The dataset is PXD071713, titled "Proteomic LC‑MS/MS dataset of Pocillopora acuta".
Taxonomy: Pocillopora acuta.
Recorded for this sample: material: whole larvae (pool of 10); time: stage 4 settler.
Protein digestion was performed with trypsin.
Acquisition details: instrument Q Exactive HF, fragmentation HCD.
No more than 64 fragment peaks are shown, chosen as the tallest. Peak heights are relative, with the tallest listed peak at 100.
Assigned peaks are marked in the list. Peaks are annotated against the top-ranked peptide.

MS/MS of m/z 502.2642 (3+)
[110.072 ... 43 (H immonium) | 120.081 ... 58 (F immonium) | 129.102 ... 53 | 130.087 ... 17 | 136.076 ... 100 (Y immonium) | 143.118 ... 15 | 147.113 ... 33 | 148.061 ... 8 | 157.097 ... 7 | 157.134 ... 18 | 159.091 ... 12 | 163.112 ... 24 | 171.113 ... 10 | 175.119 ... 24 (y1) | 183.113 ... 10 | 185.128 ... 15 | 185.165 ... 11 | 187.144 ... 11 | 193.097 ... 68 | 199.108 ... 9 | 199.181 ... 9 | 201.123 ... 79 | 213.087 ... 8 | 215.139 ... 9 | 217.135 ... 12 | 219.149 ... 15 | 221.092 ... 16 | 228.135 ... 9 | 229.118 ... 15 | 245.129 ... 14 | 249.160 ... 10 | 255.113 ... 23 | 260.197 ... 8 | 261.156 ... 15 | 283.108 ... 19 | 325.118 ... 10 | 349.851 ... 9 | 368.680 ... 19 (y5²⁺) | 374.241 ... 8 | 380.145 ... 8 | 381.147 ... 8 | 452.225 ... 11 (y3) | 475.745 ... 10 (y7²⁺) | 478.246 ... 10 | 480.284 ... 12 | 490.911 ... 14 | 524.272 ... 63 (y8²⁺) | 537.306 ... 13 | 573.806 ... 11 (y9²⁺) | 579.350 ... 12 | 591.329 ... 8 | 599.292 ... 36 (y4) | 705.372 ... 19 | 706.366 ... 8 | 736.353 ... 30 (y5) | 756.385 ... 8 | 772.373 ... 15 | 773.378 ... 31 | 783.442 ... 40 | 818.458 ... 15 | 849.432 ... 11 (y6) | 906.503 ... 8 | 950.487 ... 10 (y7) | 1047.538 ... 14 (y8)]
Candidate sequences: {"NPFVPTLHFNYR": 0.90}
Formula: C72H101N19O17
Precursor error: +5.6 ppm
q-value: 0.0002
Measured neutral mass: 1503.771 Da